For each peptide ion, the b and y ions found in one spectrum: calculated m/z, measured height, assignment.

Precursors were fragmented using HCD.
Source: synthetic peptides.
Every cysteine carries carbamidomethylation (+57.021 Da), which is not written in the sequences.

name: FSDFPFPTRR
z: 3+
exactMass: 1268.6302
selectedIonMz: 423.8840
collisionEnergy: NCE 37
moz: [175.119, 235.108, 265.164, 331.220, 338.698, 350.135, 387.224, 432.268, 460.759, 518.272, 529.320, 561.788, 676.389, 773.442]
y: [56, 30, 27, 3, 16, 10, 79, 3, 100, 7, 45, 19, 14, 15]
label: ["y1", "b2", "y4(2+)", "y2", "y5(2+)", "b3", "y6(2+)", "y3", "y7(2+)", "y8(2+)", "y4", "y9(2+)", "y5", "y6"]

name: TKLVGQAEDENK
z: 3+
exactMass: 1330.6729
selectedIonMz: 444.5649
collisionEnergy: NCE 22
moz: [147.113, 230.150, 250.166, 253.116, 261.156, 314.195, 317.638, 343.234, 349.713, 353.156, 390.198, 414.235, 417.185, 442.302, 445.696, 471.748, 495.230, 499.324, 505.225, 551.772, 615.820, 627.382, 634.268, 698.420, 705.305, 890.385]
y: [4, 20, 2, 3, 15, 35, 7, 10, 16, 25, 10, 6, 5, 47, 14, 2, 6, 15, 77, 10, 10, 31, 86, 15, 100, 7]
label: ["y1", "b2", "b5(2+)", "y4(2+)", "y2", "b6(2+)", "y5(2+)", "b3", "b7(2+)", "y6(2+)", "y3", "b8(2+)", "y7(2+)", "b4", "y8(2+)", "b9(2+)", "y9(2+)", "b5", "y4", "y10(2+)", "y11(2+)", "b6", "y5", "b7", "y6", "y8"]

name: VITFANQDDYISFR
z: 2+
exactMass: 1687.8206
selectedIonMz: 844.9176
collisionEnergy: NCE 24
moz: [175.119, 213.160, 314.207, 322.187, 409.219, 461.276, 522.243, 522.303, 532.313, 579.265, 614.783, 646.356, 685.367, 688.318, 738.841, 774.414, 795.383, 800.394, 889.441, 915.421, 1004.468, 1043.479, 1157.522, 1167.532, 1228.559, 1280.616, 1375.628, 1476.675]
y: [13, 64, 49, 16, 91, 8, 1, 25, 18, 11, 12, 8, 24, 28, 70, 8, 7, 22, 3, 55, 3, 43, 100, 5, 89, 4, 40, 53]
label: ["y1", "b2", "b3", "y2", "y3", "b4", "y8(2+)", "y4", "b5", "y9(2+)", "y10(2+)", "b6", "y5", "y11(2+)", "y12(2+)", "b7", "y13(2+)", "y6", "b8", "y7", "b9", "y8", "y9", "b10", "y10", "b11", "y11", "y12"]

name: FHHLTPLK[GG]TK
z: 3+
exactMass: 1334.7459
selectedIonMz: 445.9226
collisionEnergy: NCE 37
moz: [147.113, 211.600, 248.160, 268.142, 285.135, 318.666, 350.721, 367.193, 422.194, 490.298, 535.278, 603.382, 636.325, 700.435, 801.483]
y: [8, 3, 22, 1, 49, 10, 16, 3, 100, 70, 9, 33, 5, 37, 2]
label: ["y1", "b3(2+)", "y2", "b4(2+)", "b2", "b5(2+)", "y5(2+)", "b6(2+)", "b3", "y3", "b4", "y4", "b5", "y5", "y6"]

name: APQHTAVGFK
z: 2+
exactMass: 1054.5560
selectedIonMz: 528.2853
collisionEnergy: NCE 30
moz: [147.113, 169.097, 294.181, 297.156, 351.203, 380.211, 434.215, 444.240, 450.271, 492.767, 521.308, 535.262, 606.299, 622.356, 705.368, 759.415, 762.389, 887.473, 909.458, 984.526]
y: [20, 11, 7, 4, 16, 7, 4, 8, 7, 100, 11, 3, 4, 26, 8, 49, 10, 23, 8, 3]
label: ["y1", "b2", "y2", "b3", "y3", "y7(2+)", "b4", "y8(2+)", "y4", "y9(2+)", "y5", "b5", "b6", "y6", "b7", "y7", "b8", "y8", "b9", "y9"]

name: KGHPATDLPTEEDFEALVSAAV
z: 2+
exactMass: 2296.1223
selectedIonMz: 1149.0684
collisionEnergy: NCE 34
moz: [118.086, 186.124, 189.123, 323.183, 347.193, 491.272, 592.320, 638.812, 696.326, 707.347, 769.860, 820.431, 834.381, 869.900, 926.442, 975.976, 1018.532, 1019.492, 1090.529, 1147.574, 1391.644]
y: [2, 4, 9, 18, 5, 4, 5, 4, 42, 13, 23, 41, 59, 100, 26, 10, 6, 5, 3, 6, 6]
label: ["y1", "b2", "y2", "b3", "y4", "b5", "b6", "b12(2+)", "b13(2+)", "b7", "b14(2+)", "b8", "b15(2+)", "b16(2+)", "b17(2+)", "b18(2+)", "b10", "b19(2+)", "b21(2+)", "b11", "b13"]

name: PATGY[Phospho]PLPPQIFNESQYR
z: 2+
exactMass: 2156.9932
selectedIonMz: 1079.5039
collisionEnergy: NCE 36
moz: [169.097, 175.119, 270.145, 327.166, 466.241, 553.273, 570.196, 641.315, 667.249, 682.315, 689.841, 780.333, 796.358, 943.427, 1056.511, 1281.622, 1378.675, 1588.812]
y: [13, 8, 11, 13, 2, 11, 38, 8, 10, 3, 36, 7, 3, 19, 14, 21, 100, 37]
label: ["b2", "y1", "b3", "b4", "y3", "y4", "b5", "y10(2+)", "b6", "y5", "y11(2+)", "b7", "y6", "y7", "y8", "y10", "y11", "y13"]

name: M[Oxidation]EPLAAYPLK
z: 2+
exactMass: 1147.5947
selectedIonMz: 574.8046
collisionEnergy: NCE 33
moz: [147.113, 260.197, 277.085, 357.250, 374.138, 436.766, 487.222, 520.313, 558.259, 591.350, 629.296, 662.387, 775.471, 792.360, 872.524, 1001.567]
y: [15, 5, 38, 63, 5, 39, 2, 18, 3, 15, 3, 35, 15, 3, 100, 4]
label: ["y1", "y2", "b2", "y3", "b3", "y8(2+)", "b4", "y4", "b5", "y5", "b6", "y6", "y7", "b7", "y8", "y9"]